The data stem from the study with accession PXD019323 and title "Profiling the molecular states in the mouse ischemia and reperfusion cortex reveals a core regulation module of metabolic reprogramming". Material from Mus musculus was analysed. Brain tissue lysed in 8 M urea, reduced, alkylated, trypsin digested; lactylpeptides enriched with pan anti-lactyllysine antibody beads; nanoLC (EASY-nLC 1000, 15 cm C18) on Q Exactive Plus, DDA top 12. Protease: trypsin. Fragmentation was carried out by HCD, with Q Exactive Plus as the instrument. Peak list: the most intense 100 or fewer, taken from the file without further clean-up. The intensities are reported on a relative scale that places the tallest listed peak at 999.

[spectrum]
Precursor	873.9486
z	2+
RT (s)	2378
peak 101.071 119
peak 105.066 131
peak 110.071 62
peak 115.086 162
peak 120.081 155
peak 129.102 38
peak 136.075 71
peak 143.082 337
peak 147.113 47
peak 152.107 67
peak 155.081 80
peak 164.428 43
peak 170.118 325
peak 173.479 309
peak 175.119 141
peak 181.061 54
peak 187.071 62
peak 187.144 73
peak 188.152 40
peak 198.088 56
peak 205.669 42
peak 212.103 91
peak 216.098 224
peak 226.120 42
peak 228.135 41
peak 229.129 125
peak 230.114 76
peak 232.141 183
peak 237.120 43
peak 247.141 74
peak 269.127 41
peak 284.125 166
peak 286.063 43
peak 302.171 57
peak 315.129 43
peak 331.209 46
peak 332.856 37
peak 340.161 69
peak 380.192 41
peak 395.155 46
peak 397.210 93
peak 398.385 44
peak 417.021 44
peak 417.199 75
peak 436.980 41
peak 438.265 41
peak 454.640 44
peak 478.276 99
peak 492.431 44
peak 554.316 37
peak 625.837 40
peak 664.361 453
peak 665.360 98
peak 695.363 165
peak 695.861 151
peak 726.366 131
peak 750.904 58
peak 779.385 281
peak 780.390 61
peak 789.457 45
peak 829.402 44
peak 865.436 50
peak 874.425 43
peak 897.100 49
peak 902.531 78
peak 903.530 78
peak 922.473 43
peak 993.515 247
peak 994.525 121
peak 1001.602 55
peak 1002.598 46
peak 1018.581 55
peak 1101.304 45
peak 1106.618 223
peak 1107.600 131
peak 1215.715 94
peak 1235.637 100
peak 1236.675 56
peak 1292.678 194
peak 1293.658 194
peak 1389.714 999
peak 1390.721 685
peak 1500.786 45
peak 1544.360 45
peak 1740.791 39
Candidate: AASQPGELK[+86.0368]DWFVGR
Estimated confidence: high, 90%
PTMs: hydroxyisobutyrylation on K9 | Monoisotopic mass: 1745.8737 Da | Protein match: Carboxypeptidase E (Cpe, Q00493) | Location: 165-179 | Species: Mus musculus | Precursor neutral mass: 1745.883 Da
Annotation: {"175.119": "y1", "232.141": "y2", "331.209": "y3", "478.276": "y4", "664.361": "y5", "779.385": "y6", "993.515": "y7", "1106.618": "y8", "1235.637": "y9", "1292.678": "y10", "1389.714": "y11", "695.363": "y11^2", "143.082": "b2", "230.114": "b3", "212.103": "b3-H2O", "340.161": "b4-H2O", "115.086": "a2", "865.436": "p-NH3^2", "155.081": "internal PG", "187.071": "internal GE", "198.088": "internal SQ-H2O", "216.098": "internal SQ", "226.120": "internal QP", "284.125": "internal PGE", "397.210": "internal PGEL", "726.366": "internal PGELK[+86.0368]D", "101.071": "imm(Q)", "120.081": "imm(F)", "665.360": "y5 M+1", "695.861": "y11^2 M+1", "780.390": "y6 M+1", "994.525": "y7 M+1", "1390.721": "y11 M+1"}